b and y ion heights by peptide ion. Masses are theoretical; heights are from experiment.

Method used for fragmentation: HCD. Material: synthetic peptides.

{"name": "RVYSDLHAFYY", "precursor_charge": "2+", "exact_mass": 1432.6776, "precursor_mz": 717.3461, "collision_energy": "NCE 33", "mz": [436.225,471.743,734.383,621.299,545.277,345.145,871.442,942.479,626.809,1089.548,182.081,700.309,506.272,492.213,813.393,419.240,256.177,563.250,367.695,1252.611], "intensity": [100.0,79.0,42.6,28.1,18.1,8.6,6.6,4.4,2.9,1.7,1.4,0.9,0.5,0.5,0.5,0.5,0.4,0.3,0.2,0.1], "label": ["b7^2","b8^2","b6","b5","b9^2","y2","b7","b8","b10^2","b9","y1","y5","b4","y3","y6","b3","b2","y4","b6^2","b10"]}

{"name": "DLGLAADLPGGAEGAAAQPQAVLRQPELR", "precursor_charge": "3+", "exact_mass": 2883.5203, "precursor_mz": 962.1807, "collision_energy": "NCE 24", "mz": [1058.567,286.140,769.409,1208.141,1172.622,1243.659,656.325,470.261,1115.109,399.224,541.298,1010.040,229.118,852.979,917.500,981.529,653.883,288.203,953.019,788.950,514.298,1328.712,717.912,753.431,1051.542,175.119,824.468,456.275,866.462,1300.201,923.483,505.809,1234.648,1180.584,642.357,1578.776,980.505,399.733,1355.712,1081.648,1379.680,1237.606], "intensity": [100.0,21.0,17.8,16.4,15.1,14.7,14.4,12.8,12.0,11.7,10.6,4.5,3.8,3.0,2.8,2.7,2.5,2.1,1.8,1.2,1.0,1.0,0.9,0.9,0.6,0.6,0.6,0.5,0.4,0.4,0.3,0.3,0.3,0.2,0.2,0.2,0.2,0.2,0.1,0.1,0.1,0.1], "label": ["y21^2","b3","b8","y24^2","y23^2","y25^2","b7","b5","y22^2","b4","b6","y20^2","b2","y16^2","y17^2","y19^2","y11^2","y2","y18^2","y14^2","y4","y27^2","y12^2","y13^2","b12","y1","y15^2","y7^2","b9","y26^2","b10","y8^2","b26^2","b13","y5","b18","b11","y6^2","b28^2","y9","b16","b14"]}

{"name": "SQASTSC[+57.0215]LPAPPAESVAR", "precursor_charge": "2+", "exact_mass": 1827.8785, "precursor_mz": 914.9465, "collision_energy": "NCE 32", "mz": [994.532,826.442,1107.616,216.098,1354.678,287.135,1267.646,897.479,432.257,1455.726,1542.758,729.389,175.119,835.361,374.167,722.277,246.156,1613.795,561.299,475.215,1003.451,562.247,632.336,345.224,871.431,932.414], "intensity": [100.0,34.3,11.6,11.3,8.4,7.7,7.5,5.0,4.5,4.2,3.8,3.1,2.7,2.0,1.9,1.6,1.6,1.5,1.4,1.1,1.0,0.7,0.6,0.6,0.5,0.5], "label": ["y10","y8","y11","b2","y13","b3","y12","y9","y4","y14","y15","y7","y1","b8","b4","b7","y2","y16","y5","b5","b10","b6","y6","y3","y17^2","b9"]}

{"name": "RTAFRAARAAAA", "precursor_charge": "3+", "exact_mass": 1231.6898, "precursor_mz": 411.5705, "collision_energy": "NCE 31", "mz": [538.802,601.342,329.193,161.092,530.305,476.262,488.278,316.685,452.759,387.722,379.225,459.267], "intensity": [100.0,80.1,54.4,46.4,44.2,39.6,33.2,30.1,20.9,12.4,8.2,7.5], "label": ["y11^2","y7","b3","y2","y6","b4","y10^2","b5^2","y9^2","b7^2","y8^2","y5"]}

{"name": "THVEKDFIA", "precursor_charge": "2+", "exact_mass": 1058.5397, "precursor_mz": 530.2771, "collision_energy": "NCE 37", "mz": [239.114,338.182,429.211,710.347,857.415,467.225,203.139,355.677,479.753,595.320,593.329,821.440,722.372,361.690,485.753,970.499], "intensity": [100.0,30.7,16.9,15.5,12.7,12.5,9.7,7.4,5.7,4.9,3.9,3.7,3.1,1.3,1.0,0.4], "label": ["b2","b3","b7^2","b6","b7","b4","y2","b6^2","y8^2","b5","y5","y7","y6","y6^2","b8^2","b8"]}

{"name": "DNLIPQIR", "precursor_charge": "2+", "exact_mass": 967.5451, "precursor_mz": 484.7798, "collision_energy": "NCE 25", "mz": [513.314,343.161,230.077,626.398,739.482,456.245,257.161,175.119,416.262,288.203,313.703,370.245], "intensity": [100.0,45.3,28.8,17.3,8.4,7.4,2.5,1.1,0.7,0.4,0.4,0.1], "label": ["y4","b3","b2","y5","y6","b4","y4^2","y1","y3","y2","y5^2","y6^2"]}